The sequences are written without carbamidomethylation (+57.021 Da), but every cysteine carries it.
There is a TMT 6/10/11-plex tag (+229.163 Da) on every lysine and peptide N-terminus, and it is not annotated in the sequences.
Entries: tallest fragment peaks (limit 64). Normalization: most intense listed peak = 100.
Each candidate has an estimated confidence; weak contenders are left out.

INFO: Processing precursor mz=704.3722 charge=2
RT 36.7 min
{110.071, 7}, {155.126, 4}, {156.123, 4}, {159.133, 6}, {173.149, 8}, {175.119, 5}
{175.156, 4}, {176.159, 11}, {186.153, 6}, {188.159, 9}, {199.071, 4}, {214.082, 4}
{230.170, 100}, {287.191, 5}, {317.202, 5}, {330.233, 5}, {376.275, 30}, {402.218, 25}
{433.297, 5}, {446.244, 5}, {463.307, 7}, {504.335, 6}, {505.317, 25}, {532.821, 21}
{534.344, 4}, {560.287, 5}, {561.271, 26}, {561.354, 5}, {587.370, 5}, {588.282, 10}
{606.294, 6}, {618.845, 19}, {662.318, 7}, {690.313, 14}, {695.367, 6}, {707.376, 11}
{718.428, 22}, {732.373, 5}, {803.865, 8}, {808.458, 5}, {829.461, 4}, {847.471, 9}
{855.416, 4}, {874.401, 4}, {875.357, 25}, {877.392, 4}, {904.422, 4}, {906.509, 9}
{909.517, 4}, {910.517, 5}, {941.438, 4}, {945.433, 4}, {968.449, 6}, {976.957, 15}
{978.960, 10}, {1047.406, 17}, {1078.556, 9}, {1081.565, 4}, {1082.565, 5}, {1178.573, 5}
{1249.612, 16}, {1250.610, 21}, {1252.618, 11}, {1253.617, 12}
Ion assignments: y1 at 376.275, y2 at 463.307, y3 at 534.344, y5 at 718.428, y6 at 847.471, b1 at 317.202, b2 at 446.244, b3 at 561.271, b4 at 690.313, b6 at 874.401, b7 at 945.433, y6-H2O at 829.461, a4 at 662.318, precursor-H2O^2 at 695.367, tag ion at 230.170
Peptide candidates: {"SEDEPSASK": 0.99}
Modifications: only the fixed ones
Elemental formula: C53[13C]8H100N12[15N]2O23
Theoretical neutral mass: 1406.7295 Da
Share of listed intensity explained: 36%
Cleavages seen: 7 of 8
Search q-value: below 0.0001
Residues whose order the peaks leave open: P5-S6

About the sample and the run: Sample source (organism): Drosophila melanogaster. Sample conditions: material: embryos; time: 18-24 h after egg laying; extract: anti-HA immunoprecipitation; mixed conditions: BRWD3-HA IP and Oregon-R control IP, 3 replicates each. Proteolysis: trypsin. The measurements used Orbitrap Fusion as the mass spectrometer and HCD for fragmentation.